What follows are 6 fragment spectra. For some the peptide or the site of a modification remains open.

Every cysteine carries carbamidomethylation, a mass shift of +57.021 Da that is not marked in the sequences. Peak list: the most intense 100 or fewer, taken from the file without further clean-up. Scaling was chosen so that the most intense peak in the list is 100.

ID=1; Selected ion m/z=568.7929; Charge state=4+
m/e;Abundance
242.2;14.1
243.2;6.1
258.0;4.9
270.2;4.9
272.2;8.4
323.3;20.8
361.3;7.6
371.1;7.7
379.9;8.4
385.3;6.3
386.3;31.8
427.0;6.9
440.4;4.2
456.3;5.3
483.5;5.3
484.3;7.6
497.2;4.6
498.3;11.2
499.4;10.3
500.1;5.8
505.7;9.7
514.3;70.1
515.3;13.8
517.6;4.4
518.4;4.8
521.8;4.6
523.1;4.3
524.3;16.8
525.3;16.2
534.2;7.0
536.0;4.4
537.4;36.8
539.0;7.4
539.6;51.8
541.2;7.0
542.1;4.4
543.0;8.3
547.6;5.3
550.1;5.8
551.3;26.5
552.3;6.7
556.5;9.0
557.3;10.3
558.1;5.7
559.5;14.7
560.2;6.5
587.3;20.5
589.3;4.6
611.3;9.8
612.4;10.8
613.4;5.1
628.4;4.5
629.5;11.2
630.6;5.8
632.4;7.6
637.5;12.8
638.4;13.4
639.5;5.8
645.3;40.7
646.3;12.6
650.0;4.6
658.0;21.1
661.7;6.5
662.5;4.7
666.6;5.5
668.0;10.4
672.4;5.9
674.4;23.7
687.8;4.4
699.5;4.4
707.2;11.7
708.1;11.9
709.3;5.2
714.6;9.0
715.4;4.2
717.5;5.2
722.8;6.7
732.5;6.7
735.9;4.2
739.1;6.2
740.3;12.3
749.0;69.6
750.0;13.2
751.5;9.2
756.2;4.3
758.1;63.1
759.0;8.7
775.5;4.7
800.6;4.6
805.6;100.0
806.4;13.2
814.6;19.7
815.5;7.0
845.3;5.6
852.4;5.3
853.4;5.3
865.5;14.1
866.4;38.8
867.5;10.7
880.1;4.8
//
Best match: AGELSEEEIDKIVTIMQNPR [0.99]
Formula: C96H162N26O35S | Calculated monoisotopic mass: 2271.1417 Da | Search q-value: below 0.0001
Fragment annotation: 272.2 is y2; 323.3 is y5^2+; 379.9 is y6^2+; 386.3 is y3; 497.2 is y4-NH3; 514.3 is y4; 515.3 is y4 isotope; 537.4 is b10^2+; 587.3 is b6; 645.3 is y5; 646.3 is y5 isotope; 658.0 is y11^2+ or b12^2+; 714.6 is y12^2+; 749.0 is b14-H2O^2+; 758.1 is b14^2+; 805.6 is b15-H2O^2+; 814.6 is b15^2+; 845.3 is b8

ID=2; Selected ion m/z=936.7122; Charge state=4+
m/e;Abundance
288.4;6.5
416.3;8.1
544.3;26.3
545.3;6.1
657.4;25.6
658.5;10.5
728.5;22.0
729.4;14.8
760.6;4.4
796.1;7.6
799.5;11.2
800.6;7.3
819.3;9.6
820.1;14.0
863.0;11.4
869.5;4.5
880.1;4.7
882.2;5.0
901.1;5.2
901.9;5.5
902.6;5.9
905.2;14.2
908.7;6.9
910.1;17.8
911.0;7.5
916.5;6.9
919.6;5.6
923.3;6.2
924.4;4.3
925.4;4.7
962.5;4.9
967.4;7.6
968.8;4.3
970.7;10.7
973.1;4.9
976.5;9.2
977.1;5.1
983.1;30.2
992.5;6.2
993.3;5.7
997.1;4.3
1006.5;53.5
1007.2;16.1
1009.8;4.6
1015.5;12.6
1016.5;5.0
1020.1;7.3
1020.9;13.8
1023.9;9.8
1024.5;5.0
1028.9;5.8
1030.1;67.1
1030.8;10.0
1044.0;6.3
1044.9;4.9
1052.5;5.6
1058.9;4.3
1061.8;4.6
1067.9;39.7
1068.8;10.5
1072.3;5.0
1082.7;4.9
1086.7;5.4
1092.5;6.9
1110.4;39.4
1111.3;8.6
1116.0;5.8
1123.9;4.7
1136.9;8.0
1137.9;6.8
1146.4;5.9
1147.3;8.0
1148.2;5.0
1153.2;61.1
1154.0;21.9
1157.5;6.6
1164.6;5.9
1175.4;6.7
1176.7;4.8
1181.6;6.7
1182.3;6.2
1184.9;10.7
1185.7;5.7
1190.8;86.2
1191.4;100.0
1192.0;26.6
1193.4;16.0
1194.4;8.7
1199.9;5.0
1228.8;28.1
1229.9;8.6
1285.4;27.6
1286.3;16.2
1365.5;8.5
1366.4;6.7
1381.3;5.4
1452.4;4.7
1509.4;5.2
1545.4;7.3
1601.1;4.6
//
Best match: LADDVDLEQVAQETHGHVGADLAALCSEAALQQIR [0.90]
Formula: C157H255N47O57S | Calculated monoisotopic mass: 3742.8221 Da | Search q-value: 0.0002
Fragment annotation: 288.4 is y2; 416.3 is y3; 544.3 is y4; 545.3 is y4 isotope; 657.4 is y5; 658.5 is y5 isotope; 728.5 is y6; 799.5 is y7; 800.6 is y7 isotope; 970.7 is b18-H2O^2+; 1006.5 is b29^3+; 1015.5 is y9; 1016.5 is y9 isotope; 1030.1 is b30^3+; 1067.9 is b31^3+; 1110.4 is b32^3+; 1153.2 is b33^3+; 1190.8 is b34^3+; 1193.4 is b23^2+; 1228.8 is b24^2+; 1285.4 is b25^2+; 1365.5 is b26^2+

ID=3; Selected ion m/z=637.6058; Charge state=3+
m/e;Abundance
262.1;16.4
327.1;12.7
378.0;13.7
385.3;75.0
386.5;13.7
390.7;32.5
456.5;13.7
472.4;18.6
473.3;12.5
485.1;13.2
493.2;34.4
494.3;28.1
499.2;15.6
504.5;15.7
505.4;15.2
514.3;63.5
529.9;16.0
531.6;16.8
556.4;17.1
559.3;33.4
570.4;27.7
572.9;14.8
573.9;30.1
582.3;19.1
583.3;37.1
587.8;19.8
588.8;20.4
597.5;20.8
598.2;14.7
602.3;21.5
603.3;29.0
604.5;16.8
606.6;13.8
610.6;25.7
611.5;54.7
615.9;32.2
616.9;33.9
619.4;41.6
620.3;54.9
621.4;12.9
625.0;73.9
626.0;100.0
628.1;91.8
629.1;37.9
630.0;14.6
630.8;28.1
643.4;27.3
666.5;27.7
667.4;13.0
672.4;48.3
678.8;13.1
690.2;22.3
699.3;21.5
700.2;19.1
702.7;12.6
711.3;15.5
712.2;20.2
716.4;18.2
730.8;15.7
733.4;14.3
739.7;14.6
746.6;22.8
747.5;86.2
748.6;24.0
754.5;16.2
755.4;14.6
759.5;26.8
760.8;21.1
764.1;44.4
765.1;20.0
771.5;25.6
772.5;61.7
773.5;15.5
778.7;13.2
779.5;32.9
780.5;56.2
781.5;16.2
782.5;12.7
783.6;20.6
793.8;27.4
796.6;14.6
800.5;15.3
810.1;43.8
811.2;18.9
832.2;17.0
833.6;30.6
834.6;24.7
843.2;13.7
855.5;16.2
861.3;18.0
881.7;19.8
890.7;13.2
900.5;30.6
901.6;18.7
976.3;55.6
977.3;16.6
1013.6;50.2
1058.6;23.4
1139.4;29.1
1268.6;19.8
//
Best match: GPGDASNFDDYEEEPLR [0.99]
Formula: C81H115N21O33 | Calculated monoisotopic mass: 1909.7966 Da | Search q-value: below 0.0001
Fragment annotation: 327.1 is b4; 385.3 is y3; 386.5 is y3 isotope; 485.1 is b6; 514.3 is y4; 570.4 is b11^2+; 582.3 is b7-NH3; 583.3 is y9^2+; 626.0 is b12-H2O^2+; 643.4 is y5; 699.3 is b13^2+; 764.1 is b14^2+; 772.5 is y6; 773.5 is y6 isotope; 861.3 is b9; 976.3 is b10; 977.3 is b10 isotope; 1139.4 is b11; 1268.6 is b12

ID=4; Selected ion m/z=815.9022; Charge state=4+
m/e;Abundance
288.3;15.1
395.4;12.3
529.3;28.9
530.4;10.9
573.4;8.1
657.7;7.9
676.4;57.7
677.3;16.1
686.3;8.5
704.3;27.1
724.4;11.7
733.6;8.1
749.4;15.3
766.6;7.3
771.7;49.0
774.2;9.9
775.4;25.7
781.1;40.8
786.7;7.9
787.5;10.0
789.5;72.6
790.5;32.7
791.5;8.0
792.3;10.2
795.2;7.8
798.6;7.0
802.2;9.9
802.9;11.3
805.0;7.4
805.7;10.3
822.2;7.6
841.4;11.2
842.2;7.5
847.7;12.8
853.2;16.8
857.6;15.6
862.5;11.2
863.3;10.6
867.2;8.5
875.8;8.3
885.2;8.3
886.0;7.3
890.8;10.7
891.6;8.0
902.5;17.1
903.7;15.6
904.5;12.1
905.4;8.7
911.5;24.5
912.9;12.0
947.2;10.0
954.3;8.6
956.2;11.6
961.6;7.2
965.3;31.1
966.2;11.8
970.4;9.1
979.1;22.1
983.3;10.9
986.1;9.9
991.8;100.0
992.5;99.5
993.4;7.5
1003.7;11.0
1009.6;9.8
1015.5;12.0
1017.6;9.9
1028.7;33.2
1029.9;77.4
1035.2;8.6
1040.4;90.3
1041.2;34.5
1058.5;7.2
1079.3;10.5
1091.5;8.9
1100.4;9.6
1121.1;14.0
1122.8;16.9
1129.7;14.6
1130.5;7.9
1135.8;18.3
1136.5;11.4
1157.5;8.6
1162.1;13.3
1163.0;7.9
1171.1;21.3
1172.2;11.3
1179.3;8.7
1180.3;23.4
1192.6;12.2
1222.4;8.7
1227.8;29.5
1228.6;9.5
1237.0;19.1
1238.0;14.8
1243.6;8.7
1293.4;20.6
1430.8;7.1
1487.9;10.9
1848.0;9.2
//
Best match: AAFDDAIAELDSLSEESYKDSTLIM[+15.9949]QLLR [0.99]
Formula: C141H226N34O52S | Calculated monoisotopic mass: 3259.5806 Da | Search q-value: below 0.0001
Fragment annotation: 288.3 is y2; 395.4 is y6^2+; 529.3 is y4; 530.4 is y4 isotope; 676.4 is y5; 677.3 is y5 isotope; 686.3 is b7-H2O; 704.3 is b7; 775.4 is b8; 786.7 is y20^3+; 789.5 is y6; 790.5 is y6 isotope; 902.5 is y7; 965.3 is y16^2+; 1003.7 is y8; 1017.6 is b10; 1028.7 is b19^2+; 1040.4 is y27^3+; 1122.8 is y19^2+; 1129.7 is b21^2+; 1171.1 is b22-H2O^2+; 1179.3 is y20^2+; 1180.3 is b22^2+; 1227.8 is b23-H2O^2+; 1243.6 is y21^2+; 1293.4 is b24^2+; 1430.8 is b26^2+

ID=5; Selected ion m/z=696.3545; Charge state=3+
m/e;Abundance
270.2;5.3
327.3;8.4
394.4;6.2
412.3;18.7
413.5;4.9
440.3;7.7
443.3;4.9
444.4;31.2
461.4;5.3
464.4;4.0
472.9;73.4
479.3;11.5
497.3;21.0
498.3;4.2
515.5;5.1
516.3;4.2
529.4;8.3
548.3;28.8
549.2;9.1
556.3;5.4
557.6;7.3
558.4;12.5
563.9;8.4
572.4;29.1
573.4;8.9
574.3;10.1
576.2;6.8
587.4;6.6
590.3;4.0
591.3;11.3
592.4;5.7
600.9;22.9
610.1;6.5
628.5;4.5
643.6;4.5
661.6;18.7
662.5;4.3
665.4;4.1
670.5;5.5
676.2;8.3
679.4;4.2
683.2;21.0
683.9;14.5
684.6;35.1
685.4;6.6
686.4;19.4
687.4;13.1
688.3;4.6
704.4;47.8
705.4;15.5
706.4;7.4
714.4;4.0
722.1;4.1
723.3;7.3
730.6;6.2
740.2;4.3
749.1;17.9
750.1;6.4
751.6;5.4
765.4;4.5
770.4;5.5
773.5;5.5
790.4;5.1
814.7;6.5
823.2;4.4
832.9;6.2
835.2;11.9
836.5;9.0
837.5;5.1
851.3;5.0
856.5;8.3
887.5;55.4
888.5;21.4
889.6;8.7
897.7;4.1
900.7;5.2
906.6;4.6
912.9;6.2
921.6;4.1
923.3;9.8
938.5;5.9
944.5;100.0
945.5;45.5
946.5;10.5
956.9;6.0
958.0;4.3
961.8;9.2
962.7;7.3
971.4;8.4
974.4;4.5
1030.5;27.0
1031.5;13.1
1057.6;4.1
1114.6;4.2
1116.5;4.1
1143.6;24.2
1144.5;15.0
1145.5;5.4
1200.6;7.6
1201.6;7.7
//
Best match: QMVTMIPGDGIGPEISQSVK [0.99]
Formula: C89H151N23O30S2 | Calculated monoisotopic mass: 2086.0439 Da | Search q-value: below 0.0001
Fragment annotation: 444.4 is y8^2+; 461.4 is y4; 472.9 is y9^2+; 529.4 is y10^2+; 548.3 is y5; 549.2 is y5 isotope; 572.4 is b11^2+; 574.3 is b5-NH3; 591.3 is b5; 592.4 is b5 isotope; 600.9 is b12^2+; 686.4 is b6-H2O; 704.4 is b6; 705.4 is b6 isotope; 749.1 is y15^2+; 770.4 is b15^2+; 790.4 is y7; 887.5 is y8; 888.5 is y8 isotope; 944.5 is y9; 945.5 is y9 isotope; 1030.5 is b10; 1031.5 is b10 isotope; 1057.6 is y10; 1114.6 is y11; 1143.6 is b11; 1144.5 is b11 isotope; 1200.6 is b12

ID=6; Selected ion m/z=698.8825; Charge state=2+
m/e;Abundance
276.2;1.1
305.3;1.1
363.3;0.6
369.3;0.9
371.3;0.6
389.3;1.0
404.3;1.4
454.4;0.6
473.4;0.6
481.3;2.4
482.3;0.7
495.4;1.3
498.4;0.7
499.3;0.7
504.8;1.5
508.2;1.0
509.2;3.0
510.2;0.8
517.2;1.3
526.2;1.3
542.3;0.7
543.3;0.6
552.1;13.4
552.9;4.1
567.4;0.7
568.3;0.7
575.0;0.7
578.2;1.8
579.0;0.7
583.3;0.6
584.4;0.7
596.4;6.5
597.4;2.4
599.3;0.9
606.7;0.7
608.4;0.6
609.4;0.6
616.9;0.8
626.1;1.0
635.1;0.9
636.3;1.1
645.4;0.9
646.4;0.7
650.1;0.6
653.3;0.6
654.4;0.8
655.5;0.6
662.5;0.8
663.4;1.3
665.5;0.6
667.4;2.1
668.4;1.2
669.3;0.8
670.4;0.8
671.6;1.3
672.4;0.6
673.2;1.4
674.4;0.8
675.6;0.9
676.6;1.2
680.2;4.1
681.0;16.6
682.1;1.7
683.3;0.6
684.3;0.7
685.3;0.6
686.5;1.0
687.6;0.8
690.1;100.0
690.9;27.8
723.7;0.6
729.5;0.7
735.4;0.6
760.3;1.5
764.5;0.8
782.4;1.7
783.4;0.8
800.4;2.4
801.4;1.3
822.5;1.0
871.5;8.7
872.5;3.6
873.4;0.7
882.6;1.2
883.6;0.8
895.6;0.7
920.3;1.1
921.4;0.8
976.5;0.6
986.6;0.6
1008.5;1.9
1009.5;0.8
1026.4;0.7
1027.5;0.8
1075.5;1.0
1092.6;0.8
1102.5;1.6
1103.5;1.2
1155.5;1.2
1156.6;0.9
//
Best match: QLFHPEQLVTGK [0.80]; QLFHPEQLISGK [0.15]
More than one sequence is compatible with the scan.
Fragment annotation (top candidate): 509.2 is b4-NH3; 510.2 is b4-NH3 isotope; 690.1 is precursor-H2O^2+; 871.5 is y8; 872.5 is y8 isotope

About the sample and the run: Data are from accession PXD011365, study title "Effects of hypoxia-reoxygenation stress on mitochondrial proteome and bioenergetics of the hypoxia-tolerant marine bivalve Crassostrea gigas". Sample origin: Magallana gigas. Peptides were generated by digestion with trypsin. Fragment tolerance: 0.5 m/z.